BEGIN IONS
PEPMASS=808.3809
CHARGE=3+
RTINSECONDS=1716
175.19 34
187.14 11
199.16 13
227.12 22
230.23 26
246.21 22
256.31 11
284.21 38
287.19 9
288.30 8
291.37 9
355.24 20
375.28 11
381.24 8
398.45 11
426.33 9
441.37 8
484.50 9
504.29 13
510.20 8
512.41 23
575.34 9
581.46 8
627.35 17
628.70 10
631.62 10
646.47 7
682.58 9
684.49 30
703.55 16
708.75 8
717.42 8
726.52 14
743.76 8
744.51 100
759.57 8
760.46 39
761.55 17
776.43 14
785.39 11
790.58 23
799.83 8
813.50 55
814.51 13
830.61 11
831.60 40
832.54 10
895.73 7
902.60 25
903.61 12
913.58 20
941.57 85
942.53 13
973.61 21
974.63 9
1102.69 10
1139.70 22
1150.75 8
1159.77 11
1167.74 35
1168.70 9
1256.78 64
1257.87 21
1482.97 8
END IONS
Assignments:
941.57	b8
1256.78	y14
813.50	b7
831.60	y9
760.46	y8
1167.74	b10
175.19	y1
684.49	b6
902.60	y10
512.41	b4
246.21	y2
1139.70	a10
1257.87	y14+i
973.61	y11
913.58	a8
627.35	b5
703.55	y7
942.53	b8+i
504.29	y4
903.61	y10+i
1159.77	y13
375.28	y3
1102.69	y12
974.63	y11+i
287.19	b1
1168.70	b10+i
575.34	y5
441.37	b3
646.47	y6
Top candidate: (+229.16)-GPGAS(+27.99)GEQPEPGEAAAGGAAEEAR (high, 90%)
Mods: a TMT 6/10/11-plex tag on the N-terminus and formylation on S5; Elemental formula: C96[13C]4H156N29[15N]O40; Calculated mass: 2422.1200 Da; Precursor mass error: +0.4 ppm; Share of listed intensity explained: 57%; Protein match: Golgi resident protein GCP60 (ACBD3, Q9H3P7); Protein's organism: Homo sapiens; Neutral mass: 2422.121 Da

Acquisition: The sample was obtained from Homo sapiens. The sample was digested using trypsin. The measurements used Orbitrap Fusion as the mass spectrometer and HCD for fragmentation. Expect fragment mass errors of up to 0.5 m/z.